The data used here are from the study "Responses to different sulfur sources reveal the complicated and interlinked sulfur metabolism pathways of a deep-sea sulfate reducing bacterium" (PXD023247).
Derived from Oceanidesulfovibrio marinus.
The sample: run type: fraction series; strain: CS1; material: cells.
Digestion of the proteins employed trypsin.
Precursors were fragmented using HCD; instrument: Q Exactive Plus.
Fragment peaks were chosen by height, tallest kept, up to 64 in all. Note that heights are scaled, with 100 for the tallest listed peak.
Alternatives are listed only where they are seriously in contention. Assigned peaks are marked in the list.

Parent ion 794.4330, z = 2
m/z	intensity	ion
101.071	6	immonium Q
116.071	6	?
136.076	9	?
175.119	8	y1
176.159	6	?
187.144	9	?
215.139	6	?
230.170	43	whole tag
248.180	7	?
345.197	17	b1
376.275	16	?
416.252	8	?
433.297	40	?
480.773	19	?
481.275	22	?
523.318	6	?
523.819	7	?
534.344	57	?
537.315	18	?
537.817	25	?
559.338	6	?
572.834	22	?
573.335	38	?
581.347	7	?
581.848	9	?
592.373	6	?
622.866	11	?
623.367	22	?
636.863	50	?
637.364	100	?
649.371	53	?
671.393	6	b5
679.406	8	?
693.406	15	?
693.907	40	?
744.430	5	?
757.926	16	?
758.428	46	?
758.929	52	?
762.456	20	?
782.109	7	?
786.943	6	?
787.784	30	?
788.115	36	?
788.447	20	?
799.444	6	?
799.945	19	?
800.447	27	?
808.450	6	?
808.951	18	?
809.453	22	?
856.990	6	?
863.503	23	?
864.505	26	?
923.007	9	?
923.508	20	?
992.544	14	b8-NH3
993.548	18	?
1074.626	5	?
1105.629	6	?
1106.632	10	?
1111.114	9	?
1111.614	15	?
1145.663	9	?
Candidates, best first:
1. [+229.1629]-DGAVVLQPMLC[+57.0215]R | 90%
Elemental formula: C65[13C]4H119N18[15N]O19S2
Theoretical neutral mass: 1586.8476 Da
Matched intensity: 8%
Backbone bonds with an ion: 3 of 11
Source protein: (Fe-S)-binding protein (DQK91_13580, A0A6P1ZHM1)
Protein's organism: Oceanidesulfovibrio marinus
Observed mass: 1586.851 Da
Further peaks fit a co-eluting peptide: [+229.1629]-DK[+229.1629]EELAQLETLDTGK[+229.1629] (3+), giving y1 (376.275), y2 (433.297), y3 (534.344), y4 (649.371), y5 (762.456), y6 (863.503), y8 (1105.629)